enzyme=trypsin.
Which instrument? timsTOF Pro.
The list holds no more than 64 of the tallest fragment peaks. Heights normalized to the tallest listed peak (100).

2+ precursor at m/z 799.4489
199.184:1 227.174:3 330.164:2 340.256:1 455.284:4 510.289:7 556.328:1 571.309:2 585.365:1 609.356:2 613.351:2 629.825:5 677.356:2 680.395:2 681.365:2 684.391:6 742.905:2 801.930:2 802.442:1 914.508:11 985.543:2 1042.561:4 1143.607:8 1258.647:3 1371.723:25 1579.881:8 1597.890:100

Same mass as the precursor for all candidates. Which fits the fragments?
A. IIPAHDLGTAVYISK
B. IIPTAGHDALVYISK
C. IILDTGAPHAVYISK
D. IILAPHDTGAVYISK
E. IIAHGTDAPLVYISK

Option C. Per candidate, the matched b and y ions number 6 for A, 5 for B, 17 for C, 9 for D and 5 for E.

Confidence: near certain, 99%
Fragment assignments: 199.184 a2 | 227.174 b2 | 330.164 int. LDT | 340.256 b3 | 455.284 b4 | 510.289 y4 | 556.328 b5 | 609.356 y5 | 613.351 b6 | 629.825 y12²⁺ | 677.356 y13-H2O²⁺ | 680.395 y6 | 681.365 int. PHAVYI | 684.391 b7 | 742.905 y14²⁺ | 914.508 y8 | 985.543 y9 | 1042.561 y10 | 1143.607 y11 | 1258.647 y12 | 1371.723 y13 | 1597.890 parent